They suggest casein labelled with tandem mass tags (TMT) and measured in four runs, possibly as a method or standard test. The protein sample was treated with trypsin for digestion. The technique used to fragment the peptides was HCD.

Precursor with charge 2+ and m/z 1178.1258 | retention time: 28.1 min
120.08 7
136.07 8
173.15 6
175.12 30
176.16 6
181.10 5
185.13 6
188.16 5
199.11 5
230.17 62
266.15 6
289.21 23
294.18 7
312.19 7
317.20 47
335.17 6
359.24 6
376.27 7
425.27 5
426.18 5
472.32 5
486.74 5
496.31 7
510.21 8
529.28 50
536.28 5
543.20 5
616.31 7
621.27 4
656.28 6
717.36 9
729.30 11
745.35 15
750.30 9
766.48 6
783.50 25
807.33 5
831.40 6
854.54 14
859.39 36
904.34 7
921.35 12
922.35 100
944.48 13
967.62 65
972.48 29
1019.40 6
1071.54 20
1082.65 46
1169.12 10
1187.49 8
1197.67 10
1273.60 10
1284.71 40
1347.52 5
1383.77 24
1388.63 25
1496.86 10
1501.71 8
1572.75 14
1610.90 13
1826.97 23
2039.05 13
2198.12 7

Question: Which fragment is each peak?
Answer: y1 at 175.12, int PT-H2O at 181.10, int LA at 185.13, int PT at 199.11, cleaved tag at 230.17, a1 at 289.21, int PTL-H2O at 294.18, int PTL at 312.19, b1 at 317.20, y3 at 359.24, int PTLL at 425.27, y4 at 472.32, int PTLLA at 496.31, b3 at 529.28, int PDSEN at 543.20, b4 at 616.31, int PDSENL at 656.28, a5 at 717.36, b5 at 745.35, y7-NH3 at 766.48, y7 at 783.50, a6 at 831.40, y8 at 854.54, b6 at 859.39, a7 at 944.48, y9 at 967.62, b7 at 972.48, b8 at 1071.54, y10 at 1082.65, parent-H2O++ at 1169.12, y11 at 1197.67, b10 at 1273.60, y12 at 1284.71, y13 at 1383.77, b11 at 1388.63, y14 at 1496.86, b12 at 1501.71, b13 at 1572.75, y15 at 1610.90, y17 at 1826.97, y19 at 2039.05

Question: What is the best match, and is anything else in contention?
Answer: (+229.16)-SPDSENLVSDDLAPTLLALR
Assignment confidence: high
Other possibilities: nothing close

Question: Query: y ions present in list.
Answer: y1, y3, y4, y7, y8, y9, y10, y11, y12, y13, y14, y15, y17 and y19.